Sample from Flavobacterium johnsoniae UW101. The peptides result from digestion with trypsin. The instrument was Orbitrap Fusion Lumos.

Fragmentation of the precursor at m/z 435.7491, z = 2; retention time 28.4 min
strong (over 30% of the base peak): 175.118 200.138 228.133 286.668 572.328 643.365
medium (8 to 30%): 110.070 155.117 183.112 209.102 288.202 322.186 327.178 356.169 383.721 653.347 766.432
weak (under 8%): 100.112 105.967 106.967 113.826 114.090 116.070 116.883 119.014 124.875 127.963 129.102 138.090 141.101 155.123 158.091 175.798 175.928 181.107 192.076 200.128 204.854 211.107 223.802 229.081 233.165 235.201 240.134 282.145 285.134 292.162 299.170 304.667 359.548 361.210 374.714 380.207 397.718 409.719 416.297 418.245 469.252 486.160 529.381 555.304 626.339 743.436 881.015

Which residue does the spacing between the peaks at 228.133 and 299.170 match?
Between the peaks lies a gap of 71.037, matching alanine (A), for which the residue mass is 71.037.

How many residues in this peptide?
A total of 7 residues.

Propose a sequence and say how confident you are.
NLAHFLR, 85% or other, 15%

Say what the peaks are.
- imm H, 110.070
- y1-NH3, 158.091
- y1, 175.118
- internal AH-CO, 181.107
- a2, 200.138
- internal AH, 209.102
- b2-NH3, 211.107
- b2, 228.133
- b3-NH3, 282.145
- internal HF, 285.134
- y4²⁺, 286.668
- y2, 288.202
- b3, 299.170
- y5²⁺, 322.186
- internal AHF, 356.169
- y3-NH3, 418.245
- internal LAHF, 469.252
- y4-NH3, 555.304
- y4, 572.328
- y5-NH3, 626.339
- y5, 643.365

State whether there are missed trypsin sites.
The peptide contains none.